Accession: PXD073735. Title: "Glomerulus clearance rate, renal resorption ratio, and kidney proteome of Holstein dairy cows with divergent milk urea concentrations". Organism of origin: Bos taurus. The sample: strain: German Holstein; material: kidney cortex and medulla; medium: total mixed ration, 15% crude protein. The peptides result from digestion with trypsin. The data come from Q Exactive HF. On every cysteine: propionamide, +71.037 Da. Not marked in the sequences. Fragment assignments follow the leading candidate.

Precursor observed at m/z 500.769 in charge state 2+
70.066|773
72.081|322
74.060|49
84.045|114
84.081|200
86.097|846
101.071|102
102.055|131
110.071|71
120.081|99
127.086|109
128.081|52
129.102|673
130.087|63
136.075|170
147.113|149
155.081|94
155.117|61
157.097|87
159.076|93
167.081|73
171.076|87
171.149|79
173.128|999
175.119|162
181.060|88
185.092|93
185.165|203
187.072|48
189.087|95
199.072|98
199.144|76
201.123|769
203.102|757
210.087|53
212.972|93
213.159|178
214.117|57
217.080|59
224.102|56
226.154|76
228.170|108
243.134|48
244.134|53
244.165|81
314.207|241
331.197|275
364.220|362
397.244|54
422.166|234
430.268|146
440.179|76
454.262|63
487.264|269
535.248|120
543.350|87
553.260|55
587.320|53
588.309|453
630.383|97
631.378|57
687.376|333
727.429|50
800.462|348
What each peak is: Imm-P (70.066) | Imm-V (72.081) | Imm-E-H2O (84.045) | Imm-K-NH3 (84.081) | Imm-L/I (86.097) | a1 (102.055) | y2-H2O (185.092) | a2 (189.087) | b2-H2O (199.072) | y2 (203.102) | b2 (217.080) | y3 (331.197) | y7^2 (364.220) | int. PSLV (397.244) | y4 (430.268) | b5-H2O (440.179) | y5 (543.350) | b6-H2O (553.260) | y6 (630.383) | y7 (727.429)
What it could be:
  ESGPSLVKPS: 0.99
Modified residues: none; Theoretical neutral mass: 999.5237 Da; Share of listed intensity explained: 39%; Bonds covered: 7 of 9; Measured neutral mass: 999.523 Da; Order taken from the database: E1-S2, P9-S10